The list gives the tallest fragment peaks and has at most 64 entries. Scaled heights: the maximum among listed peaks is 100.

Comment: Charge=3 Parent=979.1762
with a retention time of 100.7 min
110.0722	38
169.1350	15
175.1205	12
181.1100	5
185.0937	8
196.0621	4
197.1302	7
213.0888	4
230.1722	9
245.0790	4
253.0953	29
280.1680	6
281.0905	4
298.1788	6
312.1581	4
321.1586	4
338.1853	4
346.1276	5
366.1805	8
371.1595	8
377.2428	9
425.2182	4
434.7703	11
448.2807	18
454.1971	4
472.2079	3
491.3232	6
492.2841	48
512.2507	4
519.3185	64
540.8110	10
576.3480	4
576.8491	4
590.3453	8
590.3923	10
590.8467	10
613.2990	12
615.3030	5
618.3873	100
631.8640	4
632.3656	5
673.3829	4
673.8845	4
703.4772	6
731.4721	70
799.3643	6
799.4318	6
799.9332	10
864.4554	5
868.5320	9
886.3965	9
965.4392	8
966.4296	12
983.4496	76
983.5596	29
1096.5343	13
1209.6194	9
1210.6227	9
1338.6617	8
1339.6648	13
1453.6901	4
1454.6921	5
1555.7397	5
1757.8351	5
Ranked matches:
- (tmt)-FAAVIHDPVTTTDELIPSGETSSYR - 0.99
Modifications: a TMT 6/10/11-plex tag on the N-terminus
Molecular formula: C127[13C]4H204N31[15N]O44
Calculated monoisotopic mass: 2934.4814 Da
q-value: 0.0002
Species: Desulfitobacterium hafniense
Measured neutral mass: 2934.507 Da
Residues the ladder does not order: G19-E20
Annotated peaks: H immonium at 110.0722, internal PV-28 at 169.1350, y1 at 175.1205, internal PS at 185.0937, internal PV at 197.1302, internal DP at 213.0888, cleaved tag at 230.1722, internal DE at 245.0790, internal HD at 253.0953, internal PVT-18 at 280.1680, internal PVT at 298.1788, internal DPV at 312.1581, y2-17 at 321.1586, y2 at 338.1853, internal TDE at 346.1276, internal IHD at 366.1805, internal PSGE at 371.1595, b1 at 377.2428, y3 at 425.2182, b6^2+ at 434.7703, b2 at 448.2807, internal PSGET at 472.2079, a3 at 491.3232, b7^2+ at 492.2841, y4 at 512.2507, b3 at 519.3185, b8^2+ at 540.8110, b9^2+ at 590.3453, a4 at 590.3923, b9^2+ iso1 at 590.8467, y5 at 613.2990, internal PVTTTD at 615.3030, b4 at 618.3873, b10-18^2+ at 631.8640, b10-18^2+ iso1 at 632.3656, a5 at 703.4772, b5 at 731.4721, y7 at 799.3643, b13^2+ at 799.4318, b13^2+ iso1 at 799.9332, b6 at 868.5320, y8 at 886.3965, y9-18 at 965.4392, y9-17 at 966.4296, y9 at 983.4496, b7 at 983.5596, y10 at 1096.5343, y11 at 1209.6194, y11 iso1 at 1210.6227, y12 at 1338.6617, y12 iso1 at 1339.6648, y13 at 1453.6901, y13 iso1 at 1454.6921

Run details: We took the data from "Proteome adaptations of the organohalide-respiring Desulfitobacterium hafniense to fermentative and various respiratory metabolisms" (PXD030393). organism=Desulfitobacterium hafniense DCB-2. The digest was prepared with trypsin. Instrument used: Orbitrap Fusion Lumos. Fragmentation used: HCD.